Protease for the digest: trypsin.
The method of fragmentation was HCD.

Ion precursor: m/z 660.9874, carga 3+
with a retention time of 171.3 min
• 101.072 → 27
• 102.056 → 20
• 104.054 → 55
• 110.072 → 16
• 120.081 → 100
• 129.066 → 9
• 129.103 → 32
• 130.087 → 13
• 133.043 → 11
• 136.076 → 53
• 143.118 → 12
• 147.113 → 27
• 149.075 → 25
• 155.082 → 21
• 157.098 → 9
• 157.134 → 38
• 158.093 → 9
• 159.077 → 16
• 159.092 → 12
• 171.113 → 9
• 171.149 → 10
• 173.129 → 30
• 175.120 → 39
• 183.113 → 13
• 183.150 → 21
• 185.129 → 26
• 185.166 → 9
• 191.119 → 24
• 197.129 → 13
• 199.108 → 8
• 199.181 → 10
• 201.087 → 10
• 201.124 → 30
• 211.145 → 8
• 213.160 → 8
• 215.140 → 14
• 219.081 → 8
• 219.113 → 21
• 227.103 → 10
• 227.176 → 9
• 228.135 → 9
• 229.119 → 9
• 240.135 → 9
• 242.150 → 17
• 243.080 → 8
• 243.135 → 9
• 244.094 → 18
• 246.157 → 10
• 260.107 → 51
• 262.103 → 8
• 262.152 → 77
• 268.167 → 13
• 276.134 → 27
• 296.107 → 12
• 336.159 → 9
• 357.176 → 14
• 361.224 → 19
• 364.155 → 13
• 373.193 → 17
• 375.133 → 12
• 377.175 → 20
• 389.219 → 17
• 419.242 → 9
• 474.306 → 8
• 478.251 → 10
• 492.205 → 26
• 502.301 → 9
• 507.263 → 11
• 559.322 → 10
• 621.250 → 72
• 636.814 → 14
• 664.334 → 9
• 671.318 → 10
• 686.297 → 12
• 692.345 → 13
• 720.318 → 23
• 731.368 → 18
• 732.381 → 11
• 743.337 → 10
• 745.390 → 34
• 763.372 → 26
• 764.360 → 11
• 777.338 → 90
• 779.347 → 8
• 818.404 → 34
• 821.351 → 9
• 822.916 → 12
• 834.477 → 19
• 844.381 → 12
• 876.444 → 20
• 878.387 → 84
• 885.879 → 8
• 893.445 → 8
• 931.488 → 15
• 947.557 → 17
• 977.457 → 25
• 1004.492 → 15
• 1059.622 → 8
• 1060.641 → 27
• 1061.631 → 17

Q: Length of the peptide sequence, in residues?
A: 18 amino acid residues.

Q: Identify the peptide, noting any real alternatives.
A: FAGLLQDMQVTGVEDDSR (very strong, 99%)

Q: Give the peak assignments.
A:
101.072 imm Q
102.056 imm E
104.054 imm M
120.081 imm F
158.093 y1-NH3
175.120 y1
191.119 a2
219.113 b2
242.150 int(AGL)
262.152 y2
276.134 b3
357.176 int(LQD)
361.224 a4
375.133 int(QDM)
377.175 y3
389.219 b4
474.306 a5
492.205 y4
502.301 b5
621.250 y5
720.318 y6
745.390 b7
777.338 y7
878.387 y8
977.457 y9
1004.492 b9

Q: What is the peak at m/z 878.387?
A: The peak at m/z 878.387 comes from y8, that is, the last 8 residues (TGVEDDSR), charge 1+.

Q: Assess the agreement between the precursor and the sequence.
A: Error in ppm: +7.3 (calculated m/z 660.9826).